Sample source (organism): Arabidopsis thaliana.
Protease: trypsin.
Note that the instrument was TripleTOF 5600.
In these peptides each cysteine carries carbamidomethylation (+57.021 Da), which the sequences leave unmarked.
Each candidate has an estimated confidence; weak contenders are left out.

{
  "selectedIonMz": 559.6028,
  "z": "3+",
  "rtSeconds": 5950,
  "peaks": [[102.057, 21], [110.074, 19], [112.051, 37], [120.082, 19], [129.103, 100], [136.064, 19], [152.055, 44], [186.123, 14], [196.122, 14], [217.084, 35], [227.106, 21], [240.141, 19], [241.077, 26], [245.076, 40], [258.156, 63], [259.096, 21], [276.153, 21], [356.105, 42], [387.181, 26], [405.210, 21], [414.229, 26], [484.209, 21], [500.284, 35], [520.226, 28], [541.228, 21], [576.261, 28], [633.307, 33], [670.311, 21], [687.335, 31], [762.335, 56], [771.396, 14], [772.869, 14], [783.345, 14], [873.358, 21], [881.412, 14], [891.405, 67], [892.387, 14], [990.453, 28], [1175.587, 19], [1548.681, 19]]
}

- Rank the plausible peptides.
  {"KDEEGKVEEIDEEK": 0.99}

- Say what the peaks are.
  276.15,y2+ +EK
520.23,y4+ +DE
633.31,y5+ +I
891.41,y7+ +EE
990.45,y8+ +V
1175.59,y10+ +GK
1548.68,y13+ +DEE
687.34,b6+
129.10,y1-H2O+
387.18,y3-H2O+
227.11,b2-NH3+
484.21,b4-H2O+
541.23,b5-H2O+
670.31,b6-NH3+

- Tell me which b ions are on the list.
  b6.

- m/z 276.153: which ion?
  What appears at m/z 276.153 is y2+, namely the last 2 residues (EK), charge 1+.